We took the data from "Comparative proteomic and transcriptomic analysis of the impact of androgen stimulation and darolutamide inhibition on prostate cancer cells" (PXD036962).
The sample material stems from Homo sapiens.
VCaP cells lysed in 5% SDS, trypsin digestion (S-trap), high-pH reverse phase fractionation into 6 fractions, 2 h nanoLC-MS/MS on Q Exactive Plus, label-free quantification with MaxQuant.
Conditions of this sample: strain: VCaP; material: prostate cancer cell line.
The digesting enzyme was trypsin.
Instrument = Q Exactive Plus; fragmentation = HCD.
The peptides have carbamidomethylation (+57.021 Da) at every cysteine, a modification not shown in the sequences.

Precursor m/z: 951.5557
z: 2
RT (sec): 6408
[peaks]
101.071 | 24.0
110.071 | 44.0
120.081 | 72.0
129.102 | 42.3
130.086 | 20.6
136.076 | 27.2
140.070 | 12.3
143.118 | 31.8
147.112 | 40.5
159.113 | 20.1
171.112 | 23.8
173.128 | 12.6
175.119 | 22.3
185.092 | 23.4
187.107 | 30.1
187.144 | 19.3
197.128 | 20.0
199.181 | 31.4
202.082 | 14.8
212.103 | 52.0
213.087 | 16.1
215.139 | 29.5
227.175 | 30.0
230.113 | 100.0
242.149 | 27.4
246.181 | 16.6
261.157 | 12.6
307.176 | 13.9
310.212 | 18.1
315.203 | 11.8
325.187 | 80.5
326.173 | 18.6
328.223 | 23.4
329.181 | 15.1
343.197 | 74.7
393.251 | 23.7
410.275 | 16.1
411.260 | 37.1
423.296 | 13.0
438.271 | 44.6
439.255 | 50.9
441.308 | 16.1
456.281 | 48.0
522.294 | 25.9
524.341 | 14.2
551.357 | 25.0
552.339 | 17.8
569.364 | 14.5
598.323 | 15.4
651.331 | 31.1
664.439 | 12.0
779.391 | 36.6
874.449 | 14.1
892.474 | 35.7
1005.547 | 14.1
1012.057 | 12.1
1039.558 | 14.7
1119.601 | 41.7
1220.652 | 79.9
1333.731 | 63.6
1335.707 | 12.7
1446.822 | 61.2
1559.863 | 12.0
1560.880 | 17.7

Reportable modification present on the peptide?
No, none to report.

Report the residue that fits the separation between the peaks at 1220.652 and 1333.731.
The difference is 113.079, which corresponds to leucine or isoleucine (L/I), residue mass 113.084.

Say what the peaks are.
147.112: y1+ +K
246.181: y2+ +V
393.251: y3+ +F
522.294: y4+ +E
651.331: y5+ +E
779.391: y6+ +Q
892.474: y7+ +L
1119.601: y9+ +NL
1220.652: y10+ +T
1333.731: y11+ +L
1446.822: y12+ +L
230.113: b2+ +QT
343.197: b3+ +L
456.281: b4+ +I
569.364: b5+ +L
129.102: y1-H2O+
130.086: y1-NH3+
212.103: b2-H2O+
213.087: b2-NH3+
325.187: b3-H2O+
326.173: b3-NH3+
438.271: b4-H2O+
439.255: b4-NH3+
551.357: b5-H2O+
552.339: b5-NH3+
664.439: b6-H2O+
101.071: a1+
315.203: a3+
187.144: int. TL-CO
197.128: int. TL-H2O
199.181: int. LI-CO
215.139: int. TL
227.175: int. LI
242.149: int. LQ
310.212: int. TLI-H2O
328.223: int. TLI
329.181: int. LTN
441.308: int. TLIL
120.081: imm(F)

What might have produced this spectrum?
QTLILLTNLLQEEFVK
Est. probability: 99%

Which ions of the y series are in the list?
y1, y2, y3, y4, y5, y6, y7, y9, y10, y11 and y12.